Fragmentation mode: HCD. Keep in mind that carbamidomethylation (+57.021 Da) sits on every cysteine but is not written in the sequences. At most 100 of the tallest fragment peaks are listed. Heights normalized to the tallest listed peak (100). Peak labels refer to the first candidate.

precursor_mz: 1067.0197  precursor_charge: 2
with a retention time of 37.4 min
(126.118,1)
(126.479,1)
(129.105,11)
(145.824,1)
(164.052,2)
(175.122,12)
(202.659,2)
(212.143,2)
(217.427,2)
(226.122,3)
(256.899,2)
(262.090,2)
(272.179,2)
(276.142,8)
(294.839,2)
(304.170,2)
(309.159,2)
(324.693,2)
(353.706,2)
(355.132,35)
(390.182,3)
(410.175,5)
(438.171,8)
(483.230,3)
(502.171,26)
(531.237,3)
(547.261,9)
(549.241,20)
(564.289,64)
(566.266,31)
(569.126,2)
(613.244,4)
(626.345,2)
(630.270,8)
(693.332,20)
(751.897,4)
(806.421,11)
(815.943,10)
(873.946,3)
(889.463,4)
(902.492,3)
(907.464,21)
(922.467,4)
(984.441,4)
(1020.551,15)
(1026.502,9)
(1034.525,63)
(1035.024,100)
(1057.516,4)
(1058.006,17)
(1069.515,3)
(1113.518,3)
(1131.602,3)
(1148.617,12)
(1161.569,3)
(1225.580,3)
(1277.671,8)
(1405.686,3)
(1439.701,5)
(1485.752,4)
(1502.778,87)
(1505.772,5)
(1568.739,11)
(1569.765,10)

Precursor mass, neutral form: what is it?
The m/z less the proton mass (1.00728), all multiplied by 2, is 2132.025 Da.

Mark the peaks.
175.122 = y(1) +R | 304.170 = y(2) +E | 564.289 = y(4) +PY | 693.332 = y(5) +E | 806.421 = y(6) +L | 907.464 = y(7) +T | 1020.551 = y(8) +L | 1148.617 = y(9) +Q | 1277.671 = y(10) +E | 1502.778 = y(12) +PQ | 751.897 = y(12)^2 | 815.943 = y(13)^2 +K | 1113.518 = b(9) | 1569.765 = b(13) | 547.261 = y(4)-17 | 889.463 = y(7)-18 | 1131.602 = y(9)-17 | 1485.752 = y(12)-17 | 355.132 = b(3)-17 | 483.230 = internal PQEQ

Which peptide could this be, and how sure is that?
#1 QENMKPQEQLTLEPYER: confident

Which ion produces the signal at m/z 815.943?
mz=815.943; ion=y(13)^2; description=the last 13 residues (KPQEQLTLEPYER), charge 2+

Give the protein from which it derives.
rRNA 2'-O-methyltransferase fibrillarin (FBL, P22087), residues 288 to 304.

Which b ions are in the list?
b9 and b13.